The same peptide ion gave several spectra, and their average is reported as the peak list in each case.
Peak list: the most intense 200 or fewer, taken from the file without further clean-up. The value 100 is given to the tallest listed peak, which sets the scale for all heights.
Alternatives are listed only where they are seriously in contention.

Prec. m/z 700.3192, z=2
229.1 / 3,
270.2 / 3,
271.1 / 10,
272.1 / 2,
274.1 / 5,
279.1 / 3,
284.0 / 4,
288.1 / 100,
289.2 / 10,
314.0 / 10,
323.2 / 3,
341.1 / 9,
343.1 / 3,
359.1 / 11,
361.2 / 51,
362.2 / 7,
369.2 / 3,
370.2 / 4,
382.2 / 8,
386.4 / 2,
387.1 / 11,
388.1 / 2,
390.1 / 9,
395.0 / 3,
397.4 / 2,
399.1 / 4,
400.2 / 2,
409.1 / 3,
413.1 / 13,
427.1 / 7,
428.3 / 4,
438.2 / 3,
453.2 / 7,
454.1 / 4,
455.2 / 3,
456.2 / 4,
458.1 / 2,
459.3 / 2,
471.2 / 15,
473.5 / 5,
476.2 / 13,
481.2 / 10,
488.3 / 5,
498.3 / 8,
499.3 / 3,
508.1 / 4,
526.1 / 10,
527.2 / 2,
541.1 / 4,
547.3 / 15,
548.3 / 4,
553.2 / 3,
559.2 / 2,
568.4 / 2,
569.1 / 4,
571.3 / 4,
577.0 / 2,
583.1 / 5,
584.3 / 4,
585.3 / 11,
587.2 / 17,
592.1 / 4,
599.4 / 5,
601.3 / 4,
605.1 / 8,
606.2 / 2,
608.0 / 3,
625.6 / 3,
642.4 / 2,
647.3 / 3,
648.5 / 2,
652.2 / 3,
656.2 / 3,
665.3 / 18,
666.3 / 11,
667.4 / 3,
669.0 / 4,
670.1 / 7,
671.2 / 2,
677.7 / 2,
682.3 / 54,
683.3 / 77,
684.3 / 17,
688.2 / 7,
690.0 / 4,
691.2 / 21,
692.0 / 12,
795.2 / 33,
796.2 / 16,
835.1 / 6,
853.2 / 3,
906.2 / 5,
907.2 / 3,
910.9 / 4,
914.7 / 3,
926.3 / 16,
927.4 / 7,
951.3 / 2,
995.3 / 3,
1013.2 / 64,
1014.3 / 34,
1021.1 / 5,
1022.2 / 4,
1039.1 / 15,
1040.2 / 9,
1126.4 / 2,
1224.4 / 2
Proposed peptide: TDGISMTFADWR (secure)
Modified residues: none
Formula: C61H90N16O20S
Calculated mass: 1398.6238 Da
Matched intensity: 39%
Residues the ladder does not order: T1-G3, T7-F8, W11-R12
Interpreted peaks: 274.1 b3 | 343.1 y2-H2O | 359.1 a4 | 361.2 y2 | 362.2 y2 M+1 | 369.2 b4-H2O | 387.1 b4 | 388.1 b4 M+1 | 456.2 b5-H2O | 458.1 y3-H2O | 476.2 y3 | 498.3 y8-H2O^2 | 547.3 y4 | 548.3 y4 M+1 | 587.2 b6-H2O | 605.1 b6 | 606.2 b6 M+1 | 688.2 b7-H2O | 691.2 prec-H2O^2 | 795.2 y6 | 796.2 y6 M+1 | 853.2 b8 | 926.3 y7 | 927.4 y7 M+1 | 995.3 y8-H2O | 1013.2 y8 | 1014.3 y8 M+1 | 1039.1 b10 | 1040.2 b10 M+1 | 1126.4 y9

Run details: Organism(s): Escherichia coli. Fragmentation: CID. Fragment masses are of low resolution, good to about 0.5 m/z.